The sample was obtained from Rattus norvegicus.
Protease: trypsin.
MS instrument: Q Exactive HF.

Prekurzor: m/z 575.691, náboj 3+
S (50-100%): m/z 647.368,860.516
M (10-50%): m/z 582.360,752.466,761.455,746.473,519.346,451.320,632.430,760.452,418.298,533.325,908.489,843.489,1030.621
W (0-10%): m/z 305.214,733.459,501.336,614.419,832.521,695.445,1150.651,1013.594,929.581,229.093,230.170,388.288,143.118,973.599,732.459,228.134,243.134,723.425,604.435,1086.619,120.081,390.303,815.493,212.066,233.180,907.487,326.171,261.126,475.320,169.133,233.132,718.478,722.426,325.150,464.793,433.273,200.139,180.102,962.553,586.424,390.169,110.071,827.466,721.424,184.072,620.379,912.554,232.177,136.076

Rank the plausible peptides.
{"(+304.21)-LTINNIGIMK(+304.21)": 0.99}

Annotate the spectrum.
* 200.139 = IN-CO internal
* 228.134 = IN internal
* 229.093 = NN internal
* 305.214 = whole tag
* 390.303 = a1
* 418.298 = b1
* 451.320 = y1
* 501.336 = b2-H2O
* 519.346 = b2
* 582.360 = y2
* 604.435 = a3
* 614.419 = b3-H2O
* 632.430 = b3
* 695.445 = y3
* 718.478 = a4
* 746.473 = b4
* 752.466 = y4
* 832.521 = a5
* 843.489 = b5-NH3
* 860.516 = b5
* 973.599 = b6
* 1013.594 = b7-NH3
* 1030.621 = b7